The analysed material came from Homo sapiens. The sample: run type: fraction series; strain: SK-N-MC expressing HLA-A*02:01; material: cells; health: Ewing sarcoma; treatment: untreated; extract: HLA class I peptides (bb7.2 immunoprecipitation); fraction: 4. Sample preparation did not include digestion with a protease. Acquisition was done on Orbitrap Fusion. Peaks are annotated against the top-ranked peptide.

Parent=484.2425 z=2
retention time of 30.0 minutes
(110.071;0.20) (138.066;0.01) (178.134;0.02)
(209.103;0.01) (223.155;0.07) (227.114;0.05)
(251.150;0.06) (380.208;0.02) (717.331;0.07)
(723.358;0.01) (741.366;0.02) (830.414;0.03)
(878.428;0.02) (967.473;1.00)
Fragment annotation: {"prec": 967.473, "imm H": 110.071, "a2": 223.155, "y6": 717.331, "b2": 251.150, "y2": 227.114, "y7": 830.414, "b6": 741.366, "b3-18": 380.208, "b7": 878.428, "b6-18": 723.358, "y2-18": 209.103}
Proposed sequence: HLFNTQHA [confident, 99%]
Modifications: none; Precursor error: +3.4 ppm; Matched intensity: 98%; Bonds covered: 4 of 7; Protein: Protein PRRC2C (PRRC2C, Q9Y520); Organism: Homo sapiens; Observed mass: 966.470 Da; Residues whose order the peaks leave open: F3-Q6